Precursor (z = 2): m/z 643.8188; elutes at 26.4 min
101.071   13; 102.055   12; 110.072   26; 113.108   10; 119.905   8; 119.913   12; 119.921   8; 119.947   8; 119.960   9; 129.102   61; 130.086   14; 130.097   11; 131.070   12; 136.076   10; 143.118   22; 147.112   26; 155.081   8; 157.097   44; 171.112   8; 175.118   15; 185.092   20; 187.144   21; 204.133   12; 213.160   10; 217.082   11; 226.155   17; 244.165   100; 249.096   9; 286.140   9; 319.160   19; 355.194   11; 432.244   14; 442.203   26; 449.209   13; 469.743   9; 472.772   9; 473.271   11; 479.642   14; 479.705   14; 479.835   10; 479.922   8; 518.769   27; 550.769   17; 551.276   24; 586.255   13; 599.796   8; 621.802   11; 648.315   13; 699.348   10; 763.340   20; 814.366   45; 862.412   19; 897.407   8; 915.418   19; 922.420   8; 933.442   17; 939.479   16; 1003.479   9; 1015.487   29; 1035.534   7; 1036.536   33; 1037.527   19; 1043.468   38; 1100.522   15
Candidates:
- [+27.9949]-RAADGSLDTQPK (prob. 70%)
What each peak is: 101.07 imm Q; 129.10 y1-H2O; 130.09 y1-NH3; 147.11 y1; 226.16 y2-H2O; 244.17 y2; 355.19 y3-NH3; 442.20 b4; 449.21 b9-H2O++; 473.27 y4; 586.26 b6; 699.35 b7; 814.37 b8; 897.41 b9-H2O; 915.42 b9; 1043.47 b10

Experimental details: This sample is of Homo sapiens origin. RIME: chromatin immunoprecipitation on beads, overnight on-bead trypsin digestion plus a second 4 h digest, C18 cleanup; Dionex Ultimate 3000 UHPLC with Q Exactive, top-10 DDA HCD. The protein sample was treated with trypsin for digestion. How were the spectra acquired? On Q Exactive, using HCD.